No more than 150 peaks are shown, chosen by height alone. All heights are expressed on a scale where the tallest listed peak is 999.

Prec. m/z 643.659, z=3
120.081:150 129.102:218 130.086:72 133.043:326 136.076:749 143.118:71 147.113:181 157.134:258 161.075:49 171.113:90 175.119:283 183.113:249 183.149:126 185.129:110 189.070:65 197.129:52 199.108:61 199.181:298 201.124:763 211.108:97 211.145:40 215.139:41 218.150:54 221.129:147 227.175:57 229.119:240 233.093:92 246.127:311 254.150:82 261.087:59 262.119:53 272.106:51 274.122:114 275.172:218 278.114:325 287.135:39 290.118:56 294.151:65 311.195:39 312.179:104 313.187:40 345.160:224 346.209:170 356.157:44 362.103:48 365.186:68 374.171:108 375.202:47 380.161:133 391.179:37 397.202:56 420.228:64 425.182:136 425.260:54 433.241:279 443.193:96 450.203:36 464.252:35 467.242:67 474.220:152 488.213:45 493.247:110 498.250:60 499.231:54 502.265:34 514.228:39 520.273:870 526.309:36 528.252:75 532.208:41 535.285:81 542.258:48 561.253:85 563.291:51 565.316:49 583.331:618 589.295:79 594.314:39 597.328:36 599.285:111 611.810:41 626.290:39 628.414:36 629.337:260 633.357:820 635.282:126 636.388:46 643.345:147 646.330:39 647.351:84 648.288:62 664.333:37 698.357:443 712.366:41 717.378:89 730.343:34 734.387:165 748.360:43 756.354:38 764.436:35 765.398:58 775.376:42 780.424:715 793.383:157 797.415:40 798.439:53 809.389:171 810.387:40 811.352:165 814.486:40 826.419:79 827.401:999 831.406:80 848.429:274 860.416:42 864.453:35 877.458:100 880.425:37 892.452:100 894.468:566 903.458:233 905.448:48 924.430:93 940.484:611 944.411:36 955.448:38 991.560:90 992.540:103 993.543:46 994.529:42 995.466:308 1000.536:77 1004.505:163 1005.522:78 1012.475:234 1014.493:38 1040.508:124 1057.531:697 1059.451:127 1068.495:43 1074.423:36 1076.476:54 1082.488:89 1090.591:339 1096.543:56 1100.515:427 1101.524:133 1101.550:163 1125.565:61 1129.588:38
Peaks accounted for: 147.113 y1 +K, 474.220 y4 +PDD, 561.253 y5 +S, 648.288 y6 +S, 811.352 y7 +Y, 924.430 y8 +I, 563.291 b6, 793.383 b8 +TE, 892.452 b9 +V, 129.102 y1-H2O, 130.086 y1-NH3, 646.330 b7-H2O, 775.376 b8-H2O, 864.453 a9, 136.076 Imm-Y
Putative peptide: SHAPGLTEVIIYSSPDDK
Conf.: fairly confident
Elemental formula: C85H133N21O30
Theoretical neutral mass: 1927.9527 Da
Matched intensity: 10%
Backbone bonds with an ion: 9 of 17
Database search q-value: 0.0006
Residues the ladder does not order: S1-L6, T7-E8, P15-D17

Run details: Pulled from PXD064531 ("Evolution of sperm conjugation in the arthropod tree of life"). The sample: organism: Cuerna striata; material: spermatostyles (pooled from several males); extract: SDS-PAGE gel slice, in-gel tryptic digest; fraction: gel slice 3. The proteins were cleaved with trypsin. The mass spectrometer used for acquisition was Orbitrap Fusion Lumos.